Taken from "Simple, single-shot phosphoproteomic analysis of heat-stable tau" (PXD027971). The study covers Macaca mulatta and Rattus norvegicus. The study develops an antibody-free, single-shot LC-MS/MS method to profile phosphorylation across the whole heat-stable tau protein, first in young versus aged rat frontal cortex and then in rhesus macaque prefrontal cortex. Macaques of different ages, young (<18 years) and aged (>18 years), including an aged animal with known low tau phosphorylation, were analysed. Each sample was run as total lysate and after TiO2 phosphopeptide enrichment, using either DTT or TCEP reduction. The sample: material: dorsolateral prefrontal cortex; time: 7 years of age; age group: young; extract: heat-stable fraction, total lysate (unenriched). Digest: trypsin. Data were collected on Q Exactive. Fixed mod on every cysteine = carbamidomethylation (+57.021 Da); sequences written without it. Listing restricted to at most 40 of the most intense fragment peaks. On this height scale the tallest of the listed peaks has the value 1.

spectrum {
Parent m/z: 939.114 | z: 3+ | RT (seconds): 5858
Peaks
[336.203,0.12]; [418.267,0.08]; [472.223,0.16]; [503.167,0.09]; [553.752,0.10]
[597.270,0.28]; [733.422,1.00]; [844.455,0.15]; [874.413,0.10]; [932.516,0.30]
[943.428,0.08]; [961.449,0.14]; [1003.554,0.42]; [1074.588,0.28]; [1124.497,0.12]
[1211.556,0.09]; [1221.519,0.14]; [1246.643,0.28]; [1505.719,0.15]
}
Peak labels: b3 (336.20), y4 (418.27), b10-H2O(2+) (472.22), b11-H2O(2+) (553.75), b12-H2O(2+) (597.27), y7 (733.42), y8-NH3 (844.46), b9 (874.41), y9 (932.52), b10-H2O (943.43), b10 (961.45), y10 (1003.55), y11 (1074.59), b11 (1124.50), b12 (1211.56), y13 (1246.64), y16 (1505.72)
Potential peptides:
1. HVVHASGDASYSVGDSGDAAAQPAFTGIK	fairly high
Modifications: none
Monoisotopic mass: 2814.3209 Da
Neutral mass: 2814.320 Da
Order taken from the database: H1-V3, H4-A9, G14-S16, G17-D18, A21-Q22, P23-F25, T26-K29